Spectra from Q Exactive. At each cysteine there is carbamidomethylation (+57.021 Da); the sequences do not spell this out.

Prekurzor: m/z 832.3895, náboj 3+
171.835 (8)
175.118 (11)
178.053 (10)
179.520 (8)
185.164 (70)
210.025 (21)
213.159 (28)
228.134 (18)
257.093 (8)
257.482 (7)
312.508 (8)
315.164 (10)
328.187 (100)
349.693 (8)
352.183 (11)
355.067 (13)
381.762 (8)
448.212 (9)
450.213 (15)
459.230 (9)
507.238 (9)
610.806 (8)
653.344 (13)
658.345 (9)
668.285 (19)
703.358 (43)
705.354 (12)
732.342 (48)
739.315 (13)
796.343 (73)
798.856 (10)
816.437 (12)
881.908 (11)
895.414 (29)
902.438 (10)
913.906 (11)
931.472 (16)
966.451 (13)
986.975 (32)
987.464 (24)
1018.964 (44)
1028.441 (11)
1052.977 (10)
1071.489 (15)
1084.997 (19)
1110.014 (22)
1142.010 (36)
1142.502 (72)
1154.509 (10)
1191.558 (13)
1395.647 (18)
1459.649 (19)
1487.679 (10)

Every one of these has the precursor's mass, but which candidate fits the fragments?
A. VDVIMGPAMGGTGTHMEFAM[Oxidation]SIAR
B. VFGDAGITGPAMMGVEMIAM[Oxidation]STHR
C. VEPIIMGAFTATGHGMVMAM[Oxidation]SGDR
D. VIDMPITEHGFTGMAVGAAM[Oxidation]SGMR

D = VIDMPITEHGFTGMAVGAAM[Oxidation]SGMR. Ion types: b and y; matched: 2 for A, 1 for B, 1 for C and 17 for D.

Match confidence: high
Fragment annotation: 175.118 [y1]; 450.213 [y4]; 668.285 [y6]; 739.315 [y7]; 796.343 [y8]; 895.414 [y9]; 448.212 [y9++]; 966.451 [y10]; 1154.509 [y12]; 1459.649 [y15]; 798.856 [y16++]; 913.906 [y18++]; 1018.964 [y20++]; 1142.010 [y22++]; 213.159 [b2]; 328.187 [b3]; 459.230 [b4]; 732.342 [y8-CH4SO]; 1191.558 [y13-CH4SO]; 1395.647 [y15-CH4SO]; 881.908 [y18-CH4SO++]; 986.975 [y20-CH4SO++]; 1110.014 [y22-CH4SO++]; 185.164 [a2]; 228.134 [internal-AVG]; 987.464 [y20-CH4SO++ isotope]; 1142.502 [y22++ isotope]